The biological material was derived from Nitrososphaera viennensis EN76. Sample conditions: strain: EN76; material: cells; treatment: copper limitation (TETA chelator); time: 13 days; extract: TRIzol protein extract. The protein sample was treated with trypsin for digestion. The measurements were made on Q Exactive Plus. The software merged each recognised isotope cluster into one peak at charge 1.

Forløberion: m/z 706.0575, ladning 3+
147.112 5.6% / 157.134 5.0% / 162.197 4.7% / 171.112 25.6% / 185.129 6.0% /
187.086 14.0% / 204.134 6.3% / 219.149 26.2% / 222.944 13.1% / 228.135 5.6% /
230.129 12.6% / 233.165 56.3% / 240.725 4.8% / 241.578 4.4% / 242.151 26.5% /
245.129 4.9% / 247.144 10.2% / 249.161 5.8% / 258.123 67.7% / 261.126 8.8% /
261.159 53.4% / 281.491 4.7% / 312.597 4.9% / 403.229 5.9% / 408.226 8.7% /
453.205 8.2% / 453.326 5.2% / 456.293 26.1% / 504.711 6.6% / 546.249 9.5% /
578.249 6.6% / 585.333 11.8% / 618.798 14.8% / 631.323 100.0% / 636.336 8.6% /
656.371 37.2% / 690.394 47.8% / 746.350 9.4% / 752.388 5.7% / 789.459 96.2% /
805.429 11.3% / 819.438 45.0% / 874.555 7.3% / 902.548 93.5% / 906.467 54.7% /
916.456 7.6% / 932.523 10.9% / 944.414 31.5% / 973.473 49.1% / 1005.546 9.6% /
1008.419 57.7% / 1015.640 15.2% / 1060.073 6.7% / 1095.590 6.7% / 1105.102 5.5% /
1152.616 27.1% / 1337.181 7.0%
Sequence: RSLVYAVLLQGGLDPMNAAK
P(correct): 0.99
Close rivals: nothing close
Theoretical neutral mass: 2115.1510 Da; Mass error: -0.2 ppm; Intensity explained: 38%; Bond coverage: 11 of 19; Species: Nitrososphaera viennensis; Observed mass: 2115.151 Da; Residues the ladder does not order: R1-V4, Y5-A6, G12-L13, P15-M16, N17-A19
Annotation: 147.112 [y1] | 228.135 [internal GGL] | 403.229 [y4] | 456.293 [b4] | 631.323 [y6] | 690.394 [b6] | 746.350 [y7] | 789.459 [b7] | 874.555 [a8] | 902.548 [b8] | 916.456 [y9] | 973.473 [y10] | 1015.640 [b9]